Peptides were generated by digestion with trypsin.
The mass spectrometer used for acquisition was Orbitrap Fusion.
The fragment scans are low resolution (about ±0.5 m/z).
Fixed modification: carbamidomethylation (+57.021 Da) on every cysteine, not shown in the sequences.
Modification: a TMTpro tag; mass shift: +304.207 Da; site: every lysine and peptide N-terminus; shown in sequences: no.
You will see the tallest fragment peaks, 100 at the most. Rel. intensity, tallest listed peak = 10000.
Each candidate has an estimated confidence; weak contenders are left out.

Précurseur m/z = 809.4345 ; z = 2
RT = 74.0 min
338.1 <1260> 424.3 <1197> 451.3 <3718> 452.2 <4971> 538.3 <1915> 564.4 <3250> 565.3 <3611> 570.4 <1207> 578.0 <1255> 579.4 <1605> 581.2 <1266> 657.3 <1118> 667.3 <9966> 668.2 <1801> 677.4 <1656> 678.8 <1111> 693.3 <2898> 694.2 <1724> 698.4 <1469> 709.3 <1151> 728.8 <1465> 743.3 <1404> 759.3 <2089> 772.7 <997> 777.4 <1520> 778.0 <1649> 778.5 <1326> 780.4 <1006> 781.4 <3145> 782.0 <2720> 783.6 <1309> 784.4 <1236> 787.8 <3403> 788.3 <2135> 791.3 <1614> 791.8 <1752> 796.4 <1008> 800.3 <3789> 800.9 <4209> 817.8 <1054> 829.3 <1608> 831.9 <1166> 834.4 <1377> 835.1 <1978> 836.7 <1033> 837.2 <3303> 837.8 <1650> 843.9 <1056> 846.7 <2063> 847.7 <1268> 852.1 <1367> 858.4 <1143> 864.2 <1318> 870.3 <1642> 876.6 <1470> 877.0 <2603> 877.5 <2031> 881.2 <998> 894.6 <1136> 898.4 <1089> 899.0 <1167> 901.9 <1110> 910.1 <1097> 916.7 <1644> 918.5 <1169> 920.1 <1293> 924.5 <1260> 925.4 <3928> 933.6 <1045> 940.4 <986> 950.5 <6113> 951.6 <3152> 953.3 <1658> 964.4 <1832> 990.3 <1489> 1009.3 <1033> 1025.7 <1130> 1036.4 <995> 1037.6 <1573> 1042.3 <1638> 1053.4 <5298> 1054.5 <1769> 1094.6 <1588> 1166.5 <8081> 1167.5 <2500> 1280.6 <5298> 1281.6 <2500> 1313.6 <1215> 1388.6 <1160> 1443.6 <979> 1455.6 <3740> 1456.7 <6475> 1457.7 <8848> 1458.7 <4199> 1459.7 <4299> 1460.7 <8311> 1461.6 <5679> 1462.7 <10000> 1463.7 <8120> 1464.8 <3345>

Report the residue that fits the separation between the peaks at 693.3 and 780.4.
The gap is 87.1, which matches serine (S), residue mass 87.0.

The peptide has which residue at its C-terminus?
Arginine, R.

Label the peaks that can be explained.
{"y(11)": 1166.5, "y(10)": 1053.4, "b(10)": 1280.6, "b(1)": 452.2, "y(9)": 925.4, "parent-H2O^2": 800.3, "b(2)": 565.3, "y(7)": 781.4, "b(3)": 693.3, "y(11) iso1": 1167.5, "b(10) iso1": 1281.6, "y(10) iso1": 1054.5, "b(8)": 1094.6, "b(7)": 1037.6, "y(5)": 581.2, "y(2)": 338.1, "b(6)": 924.5, "a(1)": 424.3, "b(4)": 780.4, "y(10)-NH3": 1036.4, "b(11)": 1443.6}

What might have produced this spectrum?
FLQSGSLGGEYR
Confidence in the match: high

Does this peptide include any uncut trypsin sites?
No, none.

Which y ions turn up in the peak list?
y2, y5, y7, y9, y10 and y11.

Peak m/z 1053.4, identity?
The ion y(10) gives the peak at m/z 1053.4; it corresponds to the last 10 residues (QSGSLGGEYR), charge 1+.